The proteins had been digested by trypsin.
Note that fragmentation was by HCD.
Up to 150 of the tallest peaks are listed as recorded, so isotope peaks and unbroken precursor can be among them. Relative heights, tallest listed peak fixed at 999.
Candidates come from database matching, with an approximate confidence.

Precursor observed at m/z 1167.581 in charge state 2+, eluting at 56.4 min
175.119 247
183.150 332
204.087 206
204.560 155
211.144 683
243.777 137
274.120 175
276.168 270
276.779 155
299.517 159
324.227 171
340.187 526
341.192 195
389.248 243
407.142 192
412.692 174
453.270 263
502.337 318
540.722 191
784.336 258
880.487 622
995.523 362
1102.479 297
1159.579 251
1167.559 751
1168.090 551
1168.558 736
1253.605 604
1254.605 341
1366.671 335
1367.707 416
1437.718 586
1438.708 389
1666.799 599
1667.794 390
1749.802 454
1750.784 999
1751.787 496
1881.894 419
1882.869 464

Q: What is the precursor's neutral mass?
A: 2333.147 Da [(m/z − 1.00728) × 2].

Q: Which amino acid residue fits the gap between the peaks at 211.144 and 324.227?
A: The spacing comes out at 113.083. That corresponds to leucine or isoleucine (L/I), residue mass 113.084.

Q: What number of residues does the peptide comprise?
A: Residue count: 20.

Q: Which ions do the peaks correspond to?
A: 175.119 is y1, 183.150 is a2, 211.144 is b2, 276.168 is y2, 324.227 is b3, 340.187 is int(PLE), 341.192 is int(PLE) iso1, 389.248 is y3, 453.270 is b4, 502.337 is y4, 880.487 is y7, 995.523 is y8, 1253.605 is y10, 1254.605 is y10 iso1, 1366.671 is y11, 1437.718 is y12, 1666.799 is y14, 1667.794 is y14 iso1, 1881.894 is y16

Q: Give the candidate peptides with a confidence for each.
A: LPLESQNDALEEDQSYIITR (confidence 0.99)

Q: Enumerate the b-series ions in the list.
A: b2, b3 and b4.

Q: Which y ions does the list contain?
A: y1, y2, y3, y4, y7, y8, y10, y11, y12, y14 and y16.

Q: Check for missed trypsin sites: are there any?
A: Zero missed sites.